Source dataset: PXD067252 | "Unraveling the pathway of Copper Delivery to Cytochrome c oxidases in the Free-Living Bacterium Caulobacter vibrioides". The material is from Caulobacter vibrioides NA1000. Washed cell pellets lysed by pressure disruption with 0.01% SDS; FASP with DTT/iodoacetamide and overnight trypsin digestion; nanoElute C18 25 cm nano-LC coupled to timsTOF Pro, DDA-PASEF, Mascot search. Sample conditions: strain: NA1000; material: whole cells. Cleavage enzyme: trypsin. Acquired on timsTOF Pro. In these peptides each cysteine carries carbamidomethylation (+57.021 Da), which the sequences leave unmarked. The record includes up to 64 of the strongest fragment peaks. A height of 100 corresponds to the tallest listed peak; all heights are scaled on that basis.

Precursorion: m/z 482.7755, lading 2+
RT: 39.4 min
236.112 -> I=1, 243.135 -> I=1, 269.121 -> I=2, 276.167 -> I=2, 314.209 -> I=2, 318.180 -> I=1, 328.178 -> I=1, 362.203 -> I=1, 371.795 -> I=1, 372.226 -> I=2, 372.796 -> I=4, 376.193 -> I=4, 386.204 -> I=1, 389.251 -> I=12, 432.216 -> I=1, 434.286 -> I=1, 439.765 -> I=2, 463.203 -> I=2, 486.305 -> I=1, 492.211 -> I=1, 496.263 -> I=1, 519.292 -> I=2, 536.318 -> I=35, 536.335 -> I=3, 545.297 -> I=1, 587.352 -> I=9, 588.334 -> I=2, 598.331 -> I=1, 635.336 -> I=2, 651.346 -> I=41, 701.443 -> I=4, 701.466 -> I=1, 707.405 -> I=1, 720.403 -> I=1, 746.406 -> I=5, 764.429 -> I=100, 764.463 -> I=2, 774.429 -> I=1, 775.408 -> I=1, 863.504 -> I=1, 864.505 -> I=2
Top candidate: TVLDFITR
Confidence in the match: very strong, 99%
Other possibilities: n/a
Calculated monoisotopic mass: 963.5389 Da; Share of listed intensity explained: 75%; Bond coverage: 6 of 7; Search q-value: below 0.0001; Source protein: Undecaprenyl-diphosphatase (uppP, B8H6C3); Position in protein: 234-241; Observed mass: 963.536 Da
Annotation: 276.167: y2 | 389.251: y3 | 536.318: y4 | 651.346: y5 | 764.429: y6 | 863.504: y7 | 314.209: b3 | 372.226: y3-NH3 | 519.292: y4-NH3